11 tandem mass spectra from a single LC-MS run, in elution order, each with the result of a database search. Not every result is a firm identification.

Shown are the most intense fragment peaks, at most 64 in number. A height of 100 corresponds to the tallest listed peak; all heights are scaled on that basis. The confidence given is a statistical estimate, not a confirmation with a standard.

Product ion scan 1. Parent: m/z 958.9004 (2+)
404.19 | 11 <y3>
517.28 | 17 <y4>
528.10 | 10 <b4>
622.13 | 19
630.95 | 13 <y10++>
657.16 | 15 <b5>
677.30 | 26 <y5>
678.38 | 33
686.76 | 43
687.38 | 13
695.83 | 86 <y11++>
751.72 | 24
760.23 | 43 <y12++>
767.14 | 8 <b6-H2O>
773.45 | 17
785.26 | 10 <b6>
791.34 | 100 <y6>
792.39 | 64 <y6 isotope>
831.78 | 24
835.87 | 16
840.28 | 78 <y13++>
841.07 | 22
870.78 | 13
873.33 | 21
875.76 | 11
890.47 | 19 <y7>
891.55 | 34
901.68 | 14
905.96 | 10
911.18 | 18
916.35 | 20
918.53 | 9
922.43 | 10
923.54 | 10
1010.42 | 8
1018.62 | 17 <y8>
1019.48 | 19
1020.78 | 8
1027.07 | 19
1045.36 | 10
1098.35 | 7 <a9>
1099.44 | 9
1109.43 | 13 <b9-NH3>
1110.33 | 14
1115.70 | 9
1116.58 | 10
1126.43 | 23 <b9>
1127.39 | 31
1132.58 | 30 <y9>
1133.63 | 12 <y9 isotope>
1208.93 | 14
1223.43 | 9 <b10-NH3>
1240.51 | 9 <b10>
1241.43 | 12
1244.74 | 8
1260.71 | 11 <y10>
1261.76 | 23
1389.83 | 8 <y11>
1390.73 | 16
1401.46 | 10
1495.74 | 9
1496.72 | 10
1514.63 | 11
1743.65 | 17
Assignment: SC[Trioxidation]C[Carbamidomethyl]EEQNKVNC[Carbamidomethyl]LQTR
Chance of being right: 0.85
Close rivals: something unlisted 0.15
Molecular formula: C71H121N25O31S3 | Error: +2.1 ppm | Bond coverage: 11 of 14 | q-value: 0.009 | From protein: Afamin (AFM, P43652) | Location: 191-205 | Protein's organism: Homo sapiens | Precursor neutral mass: 1915.786 Da

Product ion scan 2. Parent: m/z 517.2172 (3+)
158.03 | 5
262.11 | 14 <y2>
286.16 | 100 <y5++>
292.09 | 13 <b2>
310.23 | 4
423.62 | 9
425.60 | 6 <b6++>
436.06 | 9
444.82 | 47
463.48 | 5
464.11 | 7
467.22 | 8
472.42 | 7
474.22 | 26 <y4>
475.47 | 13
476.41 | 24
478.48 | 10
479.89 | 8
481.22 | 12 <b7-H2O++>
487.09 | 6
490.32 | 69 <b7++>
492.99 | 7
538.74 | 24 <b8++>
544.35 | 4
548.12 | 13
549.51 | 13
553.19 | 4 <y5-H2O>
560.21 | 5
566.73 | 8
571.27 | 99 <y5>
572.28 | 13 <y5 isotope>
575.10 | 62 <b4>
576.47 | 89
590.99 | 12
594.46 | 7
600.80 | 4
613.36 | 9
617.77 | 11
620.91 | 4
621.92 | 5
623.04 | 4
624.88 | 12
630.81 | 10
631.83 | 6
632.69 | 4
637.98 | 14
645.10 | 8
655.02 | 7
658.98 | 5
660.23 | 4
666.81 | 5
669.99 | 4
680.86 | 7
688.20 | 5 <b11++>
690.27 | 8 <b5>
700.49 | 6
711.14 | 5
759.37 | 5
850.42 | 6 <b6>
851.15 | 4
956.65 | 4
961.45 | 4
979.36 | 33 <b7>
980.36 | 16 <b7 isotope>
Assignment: KYWN[Ammonia-loss]DC[Carbamidomethyl]EPPDSR
Chance of being right: 0.70
Close rivals: something unlisted 0.30
Precursor neutral mass: 1548.630 Da

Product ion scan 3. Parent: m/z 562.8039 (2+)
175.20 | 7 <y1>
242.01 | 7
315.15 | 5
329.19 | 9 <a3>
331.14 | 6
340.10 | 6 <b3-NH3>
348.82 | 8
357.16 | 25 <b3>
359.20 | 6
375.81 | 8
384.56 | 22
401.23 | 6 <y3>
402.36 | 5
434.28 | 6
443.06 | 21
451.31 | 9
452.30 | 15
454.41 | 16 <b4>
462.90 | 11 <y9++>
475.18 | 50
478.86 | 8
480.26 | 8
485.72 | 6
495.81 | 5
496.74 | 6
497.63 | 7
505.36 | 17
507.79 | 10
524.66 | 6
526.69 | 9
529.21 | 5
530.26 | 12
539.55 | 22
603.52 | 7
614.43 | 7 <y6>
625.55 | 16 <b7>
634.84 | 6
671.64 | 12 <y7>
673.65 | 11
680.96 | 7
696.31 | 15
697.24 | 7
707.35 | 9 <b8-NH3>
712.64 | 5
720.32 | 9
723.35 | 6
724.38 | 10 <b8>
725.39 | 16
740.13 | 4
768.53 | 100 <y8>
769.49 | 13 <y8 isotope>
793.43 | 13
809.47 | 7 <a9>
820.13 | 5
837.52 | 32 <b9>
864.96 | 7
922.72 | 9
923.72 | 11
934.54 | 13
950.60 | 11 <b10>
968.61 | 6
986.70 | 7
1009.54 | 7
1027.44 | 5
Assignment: C[Pyro-carbamidomethyl]GRPGGGVLLR
Chance of being right: 0.75
Close rivals: something unlisted 0.25
Precursor neutral mass: 1123.593 Da

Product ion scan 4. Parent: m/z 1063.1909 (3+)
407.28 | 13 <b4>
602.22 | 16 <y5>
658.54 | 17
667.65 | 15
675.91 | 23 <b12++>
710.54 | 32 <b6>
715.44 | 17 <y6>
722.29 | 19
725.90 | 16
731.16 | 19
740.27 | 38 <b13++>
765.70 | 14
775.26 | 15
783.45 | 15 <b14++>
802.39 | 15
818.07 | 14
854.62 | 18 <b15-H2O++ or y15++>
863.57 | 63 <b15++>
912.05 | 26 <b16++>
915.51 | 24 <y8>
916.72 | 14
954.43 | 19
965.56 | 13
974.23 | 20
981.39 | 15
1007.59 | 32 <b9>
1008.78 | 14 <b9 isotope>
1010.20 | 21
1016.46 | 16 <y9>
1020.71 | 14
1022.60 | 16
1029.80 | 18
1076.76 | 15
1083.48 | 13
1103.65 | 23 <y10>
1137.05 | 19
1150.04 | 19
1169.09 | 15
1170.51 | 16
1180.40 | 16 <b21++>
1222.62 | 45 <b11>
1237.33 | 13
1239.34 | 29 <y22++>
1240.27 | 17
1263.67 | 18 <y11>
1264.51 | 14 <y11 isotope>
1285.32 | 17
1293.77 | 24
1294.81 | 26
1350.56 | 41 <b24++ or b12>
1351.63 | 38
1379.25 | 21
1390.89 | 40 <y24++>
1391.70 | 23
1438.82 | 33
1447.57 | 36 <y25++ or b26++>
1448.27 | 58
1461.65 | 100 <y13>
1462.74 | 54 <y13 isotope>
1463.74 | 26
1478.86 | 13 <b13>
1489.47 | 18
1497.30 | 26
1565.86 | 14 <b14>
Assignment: GHVLFRPTVSQQQSC[Carbamidomethyl]PTC[Carbamidomethyl]STSLLNGHFK at M+1
Chance of being right: 0.80
Close rivals: something unlisted 0.20
Precursor neutral mass: 3186.551 Da (M+1 peak)

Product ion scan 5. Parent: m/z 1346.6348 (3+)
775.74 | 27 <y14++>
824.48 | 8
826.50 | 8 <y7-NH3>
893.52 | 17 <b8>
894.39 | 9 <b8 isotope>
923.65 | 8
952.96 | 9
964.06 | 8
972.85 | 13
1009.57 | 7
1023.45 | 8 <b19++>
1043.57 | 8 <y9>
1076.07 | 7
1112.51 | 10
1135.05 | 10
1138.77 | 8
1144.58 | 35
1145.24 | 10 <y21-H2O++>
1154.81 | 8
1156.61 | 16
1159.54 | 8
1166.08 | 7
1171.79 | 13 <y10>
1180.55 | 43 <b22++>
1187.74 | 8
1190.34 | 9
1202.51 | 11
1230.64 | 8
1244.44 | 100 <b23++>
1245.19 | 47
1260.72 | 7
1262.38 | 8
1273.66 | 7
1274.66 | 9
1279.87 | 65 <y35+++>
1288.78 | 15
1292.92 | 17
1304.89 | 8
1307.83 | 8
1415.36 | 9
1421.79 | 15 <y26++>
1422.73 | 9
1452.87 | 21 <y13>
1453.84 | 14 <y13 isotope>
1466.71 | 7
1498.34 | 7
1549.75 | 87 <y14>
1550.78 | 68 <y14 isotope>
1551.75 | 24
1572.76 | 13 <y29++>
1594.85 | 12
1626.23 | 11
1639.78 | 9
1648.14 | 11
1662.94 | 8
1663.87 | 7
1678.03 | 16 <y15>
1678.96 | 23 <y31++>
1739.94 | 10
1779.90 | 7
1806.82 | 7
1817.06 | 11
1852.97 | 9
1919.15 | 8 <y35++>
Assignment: SLPMDHPDSSQHGPPFEGQ[Deamidated]SQVQPPPSQEATPLQQEK at M+1
Chance of being right: 0.65
Close rivals: SLPMDHPDSSQ[Deamidated]HGPPFEGQSQVQPPPSQEATPLQQEK at M+1 0.10; SLPMDHPDSSQHGPPFEGQSQ[Deamidated]VQPPPSQEATPLQQEK at M+1 0.10
From protein: Extracellular matrix protein 1 (ECM1, Q16610) | Location: 54-90 | Protein's organism: Homo sapiens | Precursor neutral mass: 4036.883 Da (M+1 peak)

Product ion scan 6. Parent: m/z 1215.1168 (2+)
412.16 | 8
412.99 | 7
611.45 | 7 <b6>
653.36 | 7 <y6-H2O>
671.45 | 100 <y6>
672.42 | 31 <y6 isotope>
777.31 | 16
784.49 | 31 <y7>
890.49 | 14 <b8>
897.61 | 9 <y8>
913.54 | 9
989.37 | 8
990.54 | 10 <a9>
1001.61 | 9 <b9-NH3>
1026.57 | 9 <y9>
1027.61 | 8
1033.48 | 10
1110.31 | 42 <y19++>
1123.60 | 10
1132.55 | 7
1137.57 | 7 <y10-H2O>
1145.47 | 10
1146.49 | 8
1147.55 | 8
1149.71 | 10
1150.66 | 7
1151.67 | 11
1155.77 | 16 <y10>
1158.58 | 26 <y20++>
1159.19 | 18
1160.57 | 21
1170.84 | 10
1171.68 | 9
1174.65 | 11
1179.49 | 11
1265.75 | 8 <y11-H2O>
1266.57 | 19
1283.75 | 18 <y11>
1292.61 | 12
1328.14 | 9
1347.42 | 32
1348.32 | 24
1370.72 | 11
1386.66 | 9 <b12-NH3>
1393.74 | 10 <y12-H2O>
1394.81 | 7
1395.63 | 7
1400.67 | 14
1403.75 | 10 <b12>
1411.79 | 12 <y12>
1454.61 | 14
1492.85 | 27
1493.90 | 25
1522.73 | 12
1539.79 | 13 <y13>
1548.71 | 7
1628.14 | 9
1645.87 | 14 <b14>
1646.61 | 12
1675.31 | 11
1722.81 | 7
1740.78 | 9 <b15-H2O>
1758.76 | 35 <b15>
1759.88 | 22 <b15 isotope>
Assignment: LPPTTTC[Trioxidation]QQQKEELLPAQDIK
Chance of being right: 0.85
Close rivals: something unlisted 0.15
Molecular formula: C103H173N27O38S | Error: +1.4 ppm | Bond coverage: 11 of 20 | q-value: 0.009 | From protein: Complement factor B (CFB, P00751) | Location: 609-629 | Protein's organism: Homo sapiens | Precursor neutral mass: 2428.219 Da

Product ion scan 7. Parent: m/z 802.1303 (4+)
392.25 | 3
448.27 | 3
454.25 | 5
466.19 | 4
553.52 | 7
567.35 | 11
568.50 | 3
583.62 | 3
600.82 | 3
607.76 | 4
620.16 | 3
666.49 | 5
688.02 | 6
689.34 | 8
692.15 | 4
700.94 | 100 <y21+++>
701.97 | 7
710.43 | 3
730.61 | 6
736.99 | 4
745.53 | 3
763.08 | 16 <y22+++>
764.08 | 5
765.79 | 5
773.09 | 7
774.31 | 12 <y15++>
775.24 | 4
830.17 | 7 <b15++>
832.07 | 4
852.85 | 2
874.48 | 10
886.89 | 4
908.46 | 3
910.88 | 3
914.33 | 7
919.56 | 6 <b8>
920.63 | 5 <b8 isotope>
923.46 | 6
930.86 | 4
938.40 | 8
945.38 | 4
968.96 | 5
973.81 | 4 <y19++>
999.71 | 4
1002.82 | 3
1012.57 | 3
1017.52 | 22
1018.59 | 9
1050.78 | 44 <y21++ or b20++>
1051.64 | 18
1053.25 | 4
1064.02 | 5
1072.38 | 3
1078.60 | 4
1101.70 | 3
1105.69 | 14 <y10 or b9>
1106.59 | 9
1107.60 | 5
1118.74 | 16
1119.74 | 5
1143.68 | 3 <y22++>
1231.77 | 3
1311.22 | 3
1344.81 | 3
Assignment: GQHPLEWAWPGAQEAPATGDKDSEDTGVVR at M+1
Chance of being right: 0.25
Close rivals: GQ[Deamidated]HPLEWAWPGAQEAPATGDKDSEDTGVVR 0.05; something unlisted 0.70
Deamidation and a 13C precursor both add about 1 Da.
Precursor neutral mass: 3204.492 Da (M+1 peak)

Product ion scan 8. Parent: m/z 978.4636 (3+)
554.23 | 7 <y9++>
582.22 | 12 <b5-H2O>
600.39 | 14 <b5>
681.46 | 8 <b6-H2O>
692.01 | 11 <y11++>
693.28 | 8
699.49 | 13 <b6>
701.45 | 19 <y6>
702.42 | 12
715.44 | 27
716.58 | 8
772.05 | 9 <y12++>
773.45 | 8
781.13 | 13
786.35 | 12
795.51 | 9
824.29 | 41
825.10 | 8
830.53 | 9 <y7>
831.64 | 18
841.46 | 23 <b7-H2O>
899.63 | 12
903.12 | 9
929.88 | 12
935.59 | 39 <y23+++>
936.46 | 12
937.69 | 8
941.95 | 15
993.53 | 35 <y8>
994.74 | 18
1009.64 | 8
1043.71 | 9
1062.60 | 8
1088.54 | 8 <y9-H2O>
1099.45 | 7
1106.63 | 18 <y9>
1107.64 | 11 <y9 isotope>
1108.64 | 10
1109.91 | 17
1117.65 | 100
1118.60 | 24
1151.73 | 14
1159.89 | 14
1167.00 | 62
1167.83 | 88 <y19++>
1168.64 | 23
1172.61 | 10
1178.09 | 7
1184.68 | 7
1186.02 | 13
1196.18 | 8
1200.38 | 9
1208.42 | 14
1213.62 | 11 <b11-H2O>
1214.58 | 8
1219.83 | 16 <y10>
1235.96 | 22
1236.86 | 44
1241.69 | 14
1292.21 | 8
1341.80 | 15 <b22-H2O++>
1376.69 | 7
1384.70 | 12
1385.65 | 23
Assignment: EGYLHVC[Carbamidomethyl]SN[Deamidated]GLC[Carbamidomethyl]C[Carbamidomethyl]YLLYERPTLSK
Chance of being right: 0.70
Close rivals: EGYLHVC[Carbamidomethyl]SNGLC[Carbamidomethyl]C[Carbamidomethyl]YLLYERPTLSK at M+1 0.20
From protein: Biotinidase (BTD, P43251) | Location: 412-435 | Protein's organism: Homo sapiens | Precursor neutral mass: 2932.369 Da

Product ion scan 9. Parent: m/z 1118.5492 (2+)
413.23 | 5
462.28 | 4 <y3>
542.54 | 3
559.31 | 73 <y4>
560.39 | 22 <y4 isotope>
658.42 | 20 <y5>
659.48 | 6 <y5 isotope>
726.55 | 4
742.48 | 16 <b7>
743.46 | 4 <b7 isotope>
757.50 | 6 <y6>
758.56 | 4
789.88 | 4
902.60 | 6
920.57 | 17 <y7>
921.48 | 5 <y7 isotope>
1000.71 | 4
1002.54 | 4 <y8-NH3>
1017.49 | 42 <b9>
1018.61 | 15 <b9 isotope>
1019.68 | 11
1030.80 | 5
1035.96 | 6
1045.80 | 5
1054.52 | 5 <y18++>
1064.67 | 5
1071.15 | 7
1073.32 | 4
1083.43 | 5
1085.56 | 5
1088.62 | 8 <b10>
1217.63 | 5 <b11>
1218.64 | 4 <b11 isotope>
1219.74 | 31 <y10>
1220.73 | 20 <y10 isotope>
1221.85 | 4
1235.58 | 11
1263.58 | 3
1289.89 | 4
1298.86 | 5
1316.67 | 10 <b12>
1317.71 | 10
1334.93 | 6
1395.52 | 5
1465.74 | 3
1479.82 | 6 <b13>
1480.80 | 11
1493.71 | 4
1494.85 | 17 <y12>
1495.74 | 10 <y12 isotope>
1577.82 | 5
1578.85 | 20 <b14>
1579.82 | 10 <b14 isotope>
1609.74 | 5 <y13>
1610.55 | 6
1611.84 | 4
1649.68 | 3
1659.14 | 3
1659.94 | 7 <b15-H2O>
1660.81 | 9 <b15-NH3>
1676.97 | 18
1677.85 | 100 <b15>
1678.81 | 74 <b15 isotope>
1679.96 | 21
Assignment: KLGQSLDC[Carbamidomethyl]N[Deamidated]AEVYVVPWEK
Chance of being right: 0.99
Molecular formula: C100H154N24O32S | Error: -1.9 ppm | Bond coverage: 11 of 18 | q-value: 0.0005 | From protein: Kininogen-1 (KNG1, P01042) | Location: 344-362 | Protein's organism: Homo sapiens | Precursor neutral mass: 2235.084 Da

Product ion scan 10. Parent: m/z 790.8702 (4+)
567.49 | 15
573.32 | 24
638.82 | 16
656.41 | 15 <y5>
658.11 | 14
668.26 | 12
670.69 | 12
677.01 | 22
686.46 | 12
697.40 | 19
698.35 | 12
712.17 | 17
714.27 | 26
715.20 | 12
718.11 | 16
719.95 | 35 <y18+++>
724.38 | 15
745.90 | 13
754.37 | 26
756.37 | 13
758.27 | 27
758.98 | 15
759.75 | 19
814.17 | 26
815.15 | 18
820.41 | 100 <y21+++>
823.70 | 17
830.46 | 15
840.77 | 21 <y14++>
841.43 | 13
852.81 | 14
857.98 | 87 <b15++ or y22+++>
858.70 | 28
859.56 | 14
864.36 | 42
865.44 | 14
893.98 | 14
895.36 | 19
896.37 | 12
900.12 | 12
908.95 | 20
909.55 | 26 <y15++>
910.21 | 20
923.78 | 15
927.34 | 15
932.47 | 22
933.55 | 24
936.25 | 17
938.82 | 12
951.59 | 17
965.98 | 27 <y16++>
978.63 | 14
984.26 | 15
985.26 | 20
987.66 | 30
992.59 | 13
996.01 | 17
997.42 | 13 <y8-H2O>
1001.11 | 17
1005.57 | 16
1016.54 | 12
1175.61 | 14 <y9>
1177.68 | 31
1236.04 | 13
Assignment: QGYQLIEGNQVLHSFTAVC[Carbamidomethyl]Q[Deamidated]DDGTWHR
Chance of being right: 0.70
Close rivals: QGYQLIEGN[Deamidated]QVLHSFTAVC[Carbamidomethyl]QDDGTWHR 0.10; something unlisted 0.20
The fragments leave the site open.
Precursor neutral mass: 3159.452 Da

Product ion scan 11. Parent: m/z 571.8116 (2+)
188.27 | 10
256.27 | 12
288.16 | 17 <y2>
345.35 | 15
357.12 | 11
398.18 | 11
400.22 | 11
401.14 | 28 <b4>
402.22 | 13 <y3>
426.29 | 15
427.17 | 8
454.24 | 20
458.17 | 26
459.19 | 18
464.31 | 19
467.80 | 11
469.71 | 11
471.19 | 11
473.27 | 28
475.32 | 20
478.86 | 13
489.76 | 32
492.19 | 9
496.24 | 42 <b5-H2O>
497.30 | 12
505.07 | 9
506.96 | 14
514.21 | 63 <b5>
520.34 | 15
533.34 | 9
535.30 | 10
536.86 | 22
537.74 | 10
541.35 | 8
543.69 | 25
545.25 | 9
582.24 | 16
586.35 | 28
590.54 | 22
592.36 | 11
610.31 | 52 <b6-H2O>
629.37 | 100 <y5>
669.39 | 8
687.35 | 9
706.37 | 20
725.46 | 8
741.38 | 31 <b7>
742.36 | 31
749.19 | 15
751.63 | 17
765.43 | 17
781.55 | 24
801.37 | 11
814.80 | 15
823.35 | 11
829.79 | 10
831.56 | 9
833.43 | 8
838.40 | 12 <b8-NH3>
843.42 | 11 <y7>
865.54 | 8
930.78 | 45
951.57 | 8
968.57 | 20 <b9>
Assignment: [Formyl]-VGDTLNLNLR
Chance of being right: 0.90
Molecular formula: C48H83N15O17 | Error: -0.4 ppm | Bond coverage: 6 of 9 | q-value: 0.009 | Precursor neutral mass: 1141.609 Da

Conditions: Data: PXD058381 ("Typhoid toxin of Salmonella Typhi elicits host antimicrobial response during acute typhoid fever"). Organism: Homo sapiens. Plasma immunodepleted of 14 abundant proteins (MARS-14), acetone precipitated, S-Trap trypsin digestion; nanoLC (125 min gradient, C18) on Orbitrap Elite, label-free quantification with MaxQuant. Experimental condition: material: blood plasma, immunodepleted of 14 abundant proteins. Digestion of the proteins employed trypsin. The measurements used LTQ Orbitrap Elite as the mass spectrometer and CID for fragmentation. Low-resolution MS/MS; allow 0.5 m/z on fragment masses.